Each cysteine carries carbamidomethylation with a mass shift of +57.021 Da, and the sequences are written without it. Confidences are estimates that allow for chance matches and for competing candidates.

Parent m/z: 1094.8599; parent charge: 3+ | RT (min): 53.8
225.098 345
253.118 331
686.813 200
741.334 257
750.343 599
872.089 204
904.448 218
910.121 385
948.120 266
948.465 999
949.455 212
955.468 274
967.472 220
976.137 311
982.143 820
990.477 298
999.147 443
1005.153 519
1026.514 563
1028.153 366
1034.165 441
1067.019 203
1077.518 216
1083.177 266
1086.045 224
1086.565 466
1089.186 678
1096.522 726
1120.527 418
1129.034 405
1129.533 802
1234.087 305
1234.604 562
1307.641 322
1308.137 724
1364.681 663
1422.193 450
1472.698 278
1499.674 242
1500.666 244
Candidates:
1. HSAMLLSMDHFTQPAKLCSTPLFLDTSSF (60%)
Neutral mass: 3281.558 Da
Explained peaks: b20²⁺+i at 1129.53, b23²⁺+i at 1308.14, parent-NH3³⁺ at 1089.19, b13²⁺ at 750.34, y9 at 1026.51, b20-NH3²⁺ at 1120.53, b20²⁺ at 1129.03, b2 at 225.10, y2 at 253.12, b23²⁺ at 1307.64, b13-H2O²⁺ at 741.33, b13+i at 1500.67, b13 at 1499.67

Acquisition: Sample details: run type: standard. The technique used to fragment the peptides was HCD. These are synthetic peptides, not a digest.